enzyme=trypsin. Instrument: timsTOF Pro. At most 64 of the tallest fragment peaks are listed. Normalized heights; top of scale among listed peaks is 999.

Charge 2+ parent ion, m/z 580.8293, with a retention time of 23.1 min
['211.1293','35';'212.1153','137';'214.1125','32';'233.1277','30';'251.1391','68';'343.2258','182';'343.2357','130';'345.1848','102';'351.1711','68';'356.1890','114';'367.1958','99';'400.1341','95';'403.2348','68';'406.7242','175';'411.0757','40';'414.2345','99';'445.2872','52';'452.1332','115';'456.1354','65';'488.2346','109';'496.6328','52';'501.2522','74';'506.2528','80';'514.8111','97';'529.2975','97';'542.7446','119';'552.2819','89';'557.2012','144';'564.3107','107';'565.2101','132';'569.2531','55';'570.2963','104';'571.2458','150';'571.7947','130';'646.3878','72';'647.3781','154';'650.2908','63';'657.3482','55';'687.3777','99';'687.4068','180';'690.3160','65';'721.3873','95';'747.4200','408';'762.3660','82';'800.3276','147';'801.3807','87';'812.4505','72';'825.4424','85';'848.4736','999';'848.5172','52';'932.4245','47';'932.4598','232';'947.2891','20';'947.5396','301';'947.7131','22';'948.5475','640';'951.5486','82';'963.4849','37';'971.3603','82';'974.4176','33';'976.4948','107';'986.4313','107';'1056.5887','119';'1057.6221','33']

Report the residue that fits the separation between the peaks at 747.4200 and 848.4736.
A residue mass of 101.0477, that of threonine (T), matches the observed gap of 101.0536.

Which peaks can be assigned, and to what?
ion	m/z
y3	343.2357
b4	414.2345
y10-H2O^2+	514.8111
y6	646.3878
y7	747.4200
y8	848.4736
y9	947.5396

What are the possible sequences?
NVVTTTTTPVK
Conf.: 99%

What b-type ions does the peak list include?
b4.

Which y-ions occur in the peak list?
y3, y6, y7, y8 and y9.